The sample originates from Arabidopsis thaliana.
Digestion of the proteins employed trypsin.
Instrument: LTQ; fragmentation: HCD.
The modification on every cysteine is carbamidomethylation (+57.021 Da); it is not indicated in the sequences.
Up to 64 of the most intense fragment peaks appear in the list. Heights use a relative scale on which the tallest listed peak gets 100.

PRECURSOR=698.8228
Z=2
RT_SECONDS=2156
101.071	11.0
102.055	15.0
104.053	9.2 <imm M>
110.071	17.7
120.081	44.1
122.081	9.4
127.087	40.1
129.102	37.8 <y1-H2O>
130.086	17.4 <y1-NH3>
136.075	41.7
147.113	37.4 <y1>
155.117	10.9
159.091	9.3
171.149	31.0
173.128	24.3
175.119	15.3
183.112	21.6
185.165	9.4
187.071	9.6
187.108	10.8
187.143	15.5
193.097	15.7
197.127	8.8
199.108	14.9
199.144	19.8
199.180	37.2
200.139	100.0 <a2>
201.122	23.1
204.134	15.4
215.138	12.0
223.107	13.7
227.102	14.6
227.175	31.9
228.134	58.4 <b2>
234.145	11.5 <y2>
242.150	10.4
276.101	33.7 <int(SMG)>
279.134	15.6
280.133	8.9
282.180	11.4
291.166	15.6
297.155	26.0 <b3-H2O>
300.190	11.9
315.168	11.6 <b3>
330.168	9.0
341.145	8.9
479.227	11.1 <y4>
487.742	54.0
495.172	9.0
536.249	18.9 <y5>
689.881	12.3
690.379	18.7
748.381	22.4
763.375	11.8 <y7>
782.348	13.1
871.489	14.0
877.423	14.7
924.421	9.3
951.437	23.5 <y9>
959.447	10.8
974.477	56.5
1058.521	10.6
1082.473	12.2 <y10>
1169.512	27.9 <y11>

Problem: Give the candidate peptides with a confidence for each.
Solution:
#1 NLSMGMNLGNMSK (0.99)